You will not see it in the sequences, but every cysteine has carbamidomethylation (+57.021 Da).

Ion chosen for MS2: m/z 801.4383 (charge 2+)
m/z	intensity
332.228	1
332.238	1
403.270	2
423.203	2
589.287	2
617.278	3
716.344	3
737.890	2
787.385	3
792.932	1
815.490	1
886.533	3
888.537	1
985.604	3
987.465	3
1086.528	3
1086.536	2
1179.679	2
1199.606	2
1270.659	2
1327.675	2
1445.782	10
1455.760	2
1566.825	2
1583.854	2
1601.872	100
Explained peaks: 332.228 = y3 +GKK, 403.270 = y4 +A, 815.490 = y8, 886.533 = y9 +A, 985.604 = y10 +V, 1179.679 = y12 +GH, 1445.782 = y14 +HE, 423.203 = b4, 617.278 = b6 +GH, 716.344 = b7 +V, 787.385 = b8 +A, 987.465 = b10 +AE, 1086.536 = b11 +V, 1199.606 = b12 +I, 1270.659 = b13 +A, 1327.675 = b14 +G, 1455.760 = b15 +K, 589.287 = a6, 792.932 = precursor-NH3^2+, 1601.872 = precursor
Assignment: GVHEGHVAAEVIAGKK
Estimated probability: 99%
Precursor error: -4.1 ppm; Backbone bonds with an ion: 11 of 15; Species: Escherichia coli; Precursor neutral mass: 1600.862 Da

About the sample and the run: The study covers Saccharomyces cerevisiae and Escherichia coli str. K-12 substr. W3110. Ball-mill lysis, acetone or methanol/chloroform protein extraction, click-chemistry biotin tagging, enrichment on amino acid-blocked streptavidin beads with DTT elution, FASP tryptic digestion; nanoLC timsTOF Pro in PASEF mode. The sample: extract: newly synthesised protein eluate (amino acid-blocked streptavidin beads). Digestion of the proteins employed trypsin. Instrument for these spectra: Bruker Daltonics timsTOF series.